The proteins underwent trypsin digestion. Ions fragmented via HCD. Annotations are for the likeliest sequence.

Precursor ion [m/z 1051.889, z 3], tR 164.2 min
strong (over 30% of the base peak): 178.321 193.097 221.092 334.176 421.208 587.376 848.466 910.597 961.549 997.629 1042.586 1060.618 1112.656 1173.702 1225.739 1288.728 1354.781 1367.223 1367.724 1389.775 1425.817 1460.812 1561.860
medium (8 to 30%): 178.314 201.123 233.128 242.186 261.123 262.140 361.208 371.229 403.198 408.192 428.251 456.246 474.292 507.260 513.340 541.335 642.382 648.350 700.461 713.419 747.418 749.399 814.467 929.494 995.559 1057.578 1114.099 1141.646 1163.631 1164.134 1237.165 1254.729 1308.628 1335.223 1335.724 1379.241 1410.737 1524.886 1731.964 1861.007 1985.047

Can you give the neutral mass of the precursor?
3152.645 Da, the result of (m/z minus 1.00728) times 3.

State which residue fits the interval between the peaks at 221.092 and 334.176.
The distance between the peaks is 113.084, which fits the residue mass of leucine or isoleucine (L/I), 113.084.

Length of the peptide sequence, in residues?
Residues: 28.

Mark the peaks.
ion	m/z
a2+	193.097
int LS	201.123
b2+	221.092
int PY-CO	233.128
int PY	261.123
y2+	262.140
b3+	334.176
y3+	361.208
b4-H2O+	403.198
int PYF	408.192
b4+	421.208
y4+	474.292
int PYFV	507.260
y5+	587.376
y6+	700.461
y13++	713.419
int PYFVNK	749.399
y8+	910.597
y9+	997.629
y10+	1112.656
y20++	1114.099
y21++	1163.631
y21++ iso1	1164.134
y11+	1225.739
y22++	1237.165
y24-CH4SO++	1335.223
y24-CH4SO++ iso1	1335.724
y12+	1354.781
y24++	1367.223
y24++ iso1	1367.724
y25++	1410.737
y13+	1425.817
y14+	1524.886
y18+	1985.047

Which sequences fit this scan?
GYLSPYFVNKPDTM(ox)VAELDSPLILLVDK, firm
Probably co-isolated: LKEGITATDLVLTVTQMLR [z=2] - b2+ 242.186, b3+ 371.229, b4+ 428.251, b5+ 541.335, b6+ 642.382, y5+ 648.350, y6+ 747.418, b8+ 814.467, y7+ 848.466, b9+ 929.494, y8+ 961.549, y9+ 1060.618, b11+ 1141.646, y10+ 1173.702, b12+ 1254.729, y11+ 1288.728, y12+ 1389.775, y13+ 1460.812, y14+ 1561.860, y16+ 1731.964, y17+ 1861.007